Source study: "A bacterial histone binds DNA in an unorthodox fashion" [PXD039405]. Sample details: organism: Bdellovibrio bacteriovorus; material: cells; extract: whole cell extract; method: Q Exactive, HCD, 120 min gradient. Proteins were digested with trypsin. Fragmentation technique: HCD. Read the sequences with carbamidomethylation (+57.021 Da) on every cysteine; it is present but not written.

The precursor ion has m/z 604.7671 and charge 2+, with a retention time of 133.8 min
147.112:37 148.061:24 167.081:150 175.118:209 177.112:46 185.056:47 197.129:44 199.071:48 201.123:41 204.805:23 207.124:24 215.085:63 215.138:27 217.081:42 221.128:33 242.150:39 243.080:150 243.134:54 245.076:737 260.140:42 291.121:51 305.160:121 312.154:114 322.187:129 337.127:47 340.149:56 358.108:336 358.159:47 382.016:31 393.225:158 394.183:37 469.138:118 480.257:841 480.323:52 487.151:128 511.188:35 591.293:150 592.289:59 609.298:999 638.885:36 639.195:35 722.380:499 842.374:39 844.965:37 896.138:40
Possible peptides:
#1 [Gln->pyro-Glu]-QMDELESAFR	confident, 99%
Modified residues: cyclisation to pyroglutamate on the N-terminus | Precursor mass error: +1.4 ppm | From protein: Acetyl-CoA carboxylase biotin carboxylase subunit (B9G79_00425, A0A1Z3N3U8) | Protein's organism: Bdellovibrio bacteriovorus | Neutral mass: 1207.520 Da | Order taken from the database: Q1-M2
Assignments: y1 at 175.118; y2 at 322.187; y3 at 393.225; y4 at 480.257; y5 at 609.298; y6 at 722.380; b2 at 243.080; b3 at 358.108; b4 at 487.151; y2-17 at 305.160; y5-18 at 591.293; b4-18 at 469.138; a2 at 215.085; int. ES-18 at 199.071; int. EL-28 at 215.138; int. ES at 217.081; int. EL at 243.134; int. DE at 245.076; int. DEL-18 at 340.149; int. DEL at 358.159